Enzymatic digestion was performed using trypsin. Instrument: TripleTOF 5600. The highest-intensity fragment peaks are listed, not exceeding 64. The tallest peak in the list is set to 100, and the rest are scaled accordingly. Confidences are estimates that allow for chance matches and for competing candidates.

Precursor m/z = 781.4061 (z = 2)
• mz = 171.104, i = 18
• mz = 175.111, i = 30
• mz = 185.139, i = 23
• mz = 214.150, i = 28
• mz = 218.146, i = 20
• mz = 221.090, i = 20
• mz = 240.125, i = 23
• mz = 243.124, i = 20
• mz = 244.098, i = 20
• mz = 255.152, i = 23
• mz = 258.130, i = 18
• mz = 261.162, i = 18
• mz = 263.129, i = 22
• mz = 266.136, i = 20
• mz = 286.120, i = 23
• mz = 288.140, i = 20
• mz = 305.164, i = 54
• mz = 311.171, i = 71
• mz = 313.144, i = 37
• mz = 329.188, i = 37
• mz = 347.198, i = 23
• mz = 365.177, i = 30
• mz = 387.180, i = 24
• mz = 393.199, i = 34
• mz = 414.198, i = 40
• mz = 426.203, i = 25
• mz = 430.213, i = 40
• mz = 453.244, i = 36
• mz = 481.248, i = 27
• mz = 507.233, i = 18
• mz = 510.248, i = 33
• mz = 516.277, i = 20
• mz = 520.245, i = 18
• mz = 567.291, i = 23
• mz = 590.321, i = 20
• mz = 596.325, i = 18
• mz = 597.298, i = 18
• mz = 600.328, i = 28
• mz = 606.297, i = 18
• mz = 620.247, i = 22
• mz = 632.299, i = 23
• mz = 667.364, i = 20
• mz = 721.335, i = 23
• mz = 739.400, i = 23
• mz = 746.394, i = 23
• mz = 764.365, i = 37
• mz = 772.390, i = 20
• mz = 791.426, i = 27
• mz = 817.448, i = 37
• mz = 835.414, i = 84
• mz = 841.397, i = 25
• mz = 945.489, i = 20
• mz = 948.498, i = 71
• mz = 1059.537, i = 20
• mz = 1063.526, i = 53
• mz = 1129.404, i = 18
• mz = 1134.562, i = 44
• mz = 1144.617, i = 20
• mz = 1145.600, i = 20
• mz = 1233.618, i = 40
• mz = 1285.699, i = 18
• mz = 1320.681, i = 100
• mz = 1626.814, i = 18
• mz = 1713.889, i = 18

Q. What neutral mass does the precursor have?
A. 1560.798 Da, i.e. (m/z − 1.00728) × 2.

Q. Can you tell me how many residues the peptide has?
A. Number of residues: 15.

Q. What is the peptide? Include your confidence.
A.
#1 QISVADIGTSTVQSR: 90%

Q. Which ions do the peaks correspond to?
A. 214.150: a2 | 311.171: b3-H2O | 387.180: int. DIGT | 590.321: y5 | 772.390: p-H2O^2 | 835.414: y8 | 948.498: y9 | 1063.526: y10 | 1134.562: y11 | 1233.618: y12 | 1320.681: y13